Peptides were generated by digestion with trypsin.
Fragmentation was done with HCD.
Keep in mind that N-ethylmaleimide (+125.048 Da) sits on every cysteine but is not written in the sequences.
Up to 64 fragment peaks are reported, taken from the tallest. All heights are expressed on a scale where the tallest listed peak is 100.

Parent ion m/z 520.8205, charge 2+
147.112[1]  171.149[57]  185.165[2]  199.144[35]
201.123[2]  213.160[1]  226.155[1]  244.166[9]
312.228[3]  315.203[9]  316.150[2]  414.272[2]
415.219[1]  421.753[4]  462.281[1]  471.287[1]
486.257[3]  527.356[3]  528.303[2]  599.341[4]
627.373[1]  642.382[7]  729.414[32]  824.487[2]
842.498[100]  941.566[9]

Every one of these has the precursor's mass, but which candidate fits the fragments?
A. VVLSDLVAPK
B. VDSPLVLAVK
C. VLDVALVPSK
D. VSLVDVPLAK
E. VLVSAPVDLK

Answer: A
How many b and y ions match? 14 for A, 3 for B, 4 for C, 5 for D and 7 for E.

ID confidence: 99%
Identified fragments: 147.112 y1, 171.149 a2, 185.165 internal VL-CO, 199.144 b2, 201.123 internal LS, 213.160 internal VL, 226.155 y2-H2O, 244.166 y2, 312.228 b3, 315.203 y3, 316.150 internal LSD, 414.272 y4, 415.219 internal VLSD, 421.753 y8++, 462.281 y9-H2O++, 471.287 y9++, 527.356 y5, 627.373 b6, 642.382 y6, 729.414 y7, 824.487 y8-H2O, 842.498 y8, 941.566 y9